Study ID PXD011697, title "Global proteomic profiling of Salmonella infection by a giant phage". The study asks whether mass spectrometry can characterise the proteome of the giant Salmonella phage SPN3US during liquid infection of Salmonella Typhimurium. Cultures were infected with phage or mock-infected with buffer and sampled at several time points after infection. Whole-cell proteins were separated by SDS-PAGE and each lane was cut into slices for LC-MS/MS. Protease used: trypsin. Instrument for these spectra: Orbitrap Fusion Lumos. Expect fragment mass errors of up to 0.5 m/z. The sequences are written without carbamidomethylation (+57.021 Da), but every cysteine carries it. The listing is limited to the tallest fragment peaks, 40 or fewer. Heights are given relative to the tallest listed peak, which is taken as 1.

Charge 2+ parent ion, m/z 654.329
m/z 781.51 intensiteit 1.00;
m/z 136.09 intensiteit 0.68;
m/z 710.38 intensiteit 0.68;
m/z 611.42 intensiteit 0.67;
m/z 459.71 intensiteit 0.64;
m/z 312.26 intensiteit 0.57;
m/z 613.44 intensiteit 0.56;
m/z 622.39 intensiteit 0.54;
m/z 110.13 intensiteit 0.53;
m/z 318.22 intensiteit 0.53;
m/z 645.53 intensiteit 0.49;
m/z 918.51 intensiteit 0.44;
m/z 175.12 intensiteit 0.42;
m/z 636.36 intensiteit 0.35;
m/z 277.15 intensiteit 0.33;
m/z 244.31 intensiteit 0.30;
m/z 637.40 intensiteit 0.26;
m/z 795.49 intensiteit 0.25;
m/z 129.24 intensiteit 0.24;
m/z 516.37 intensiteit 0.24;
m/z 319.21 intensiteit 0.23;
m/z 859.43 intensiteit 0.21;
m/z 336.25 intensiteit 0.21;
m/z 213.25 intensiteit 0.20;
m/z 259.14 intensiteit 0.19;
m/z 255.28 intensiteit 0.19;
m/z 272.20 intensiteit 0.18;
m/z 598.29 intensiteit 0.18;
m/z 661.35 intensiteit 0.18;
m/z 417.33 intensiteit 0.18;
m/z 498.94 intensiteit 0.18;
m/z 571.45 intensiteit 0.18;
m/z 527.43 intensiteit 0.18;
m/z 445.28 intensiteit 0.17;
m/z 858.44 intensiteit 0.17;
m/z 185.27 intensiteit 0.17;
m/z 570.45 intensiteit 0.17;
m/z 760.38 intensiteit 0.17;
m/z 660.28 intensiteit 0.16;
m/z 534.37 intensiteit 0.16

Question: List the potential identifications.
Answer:
1) EM(ox)LHAVGLEHR [99%]

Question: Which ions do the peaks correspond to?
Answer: 110.13 imm(H); 175.12 y1; 259.14 b2-H2O; 277.15 b2; 312.26 y2; 459.71 y8++; 498.94 b9++; 516.37 y9++; 527.43 b4; 598.29 b5; 611.42 y5; 645.53 parent-H2O++; 710.38 y6; 781.51 y7; 918.51 y8